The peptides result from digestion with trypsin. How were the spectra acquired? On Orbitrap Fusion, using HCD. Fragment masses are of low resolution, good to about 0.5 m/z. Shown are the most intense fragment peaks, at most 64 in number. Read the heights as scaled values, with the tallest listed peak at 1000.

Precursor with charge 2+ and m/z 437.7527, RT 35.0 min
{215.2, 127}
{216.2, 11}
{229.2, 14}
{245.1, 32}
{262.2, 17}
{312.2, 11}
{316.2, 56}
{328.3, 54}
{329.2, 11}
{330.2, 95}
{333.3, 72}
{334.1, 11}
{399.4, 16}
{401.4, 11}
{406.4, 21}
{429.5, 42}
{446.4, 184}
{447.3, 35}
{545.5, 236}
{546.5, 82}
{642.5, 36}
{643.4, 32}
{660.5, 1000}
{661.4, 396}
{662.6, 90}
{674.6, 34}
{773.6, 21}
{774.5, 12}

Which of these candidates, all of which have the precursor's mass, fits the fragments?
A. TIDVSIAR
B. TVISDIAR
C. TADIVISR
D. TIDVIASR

TIDVIASR, candidate D. Matched ions (b and y): 7 for A, 3 for B, 3 for C and 9 for D.

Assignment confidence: very strong, 99%
Fragment annotation: y3 at 333.3; y4 at 446.4; y5 at 545.5; y6 at 660.5; y7 at 773.6; b2 at 215.2; b3 at 330.2; y3-NH3 at 316.2; y6-H2O at 642.5; b3-H2O at 312.2; y4 13C at 447.3; y5 13C at 546.5; y6 13C at 661.4; y7 13C at 774.5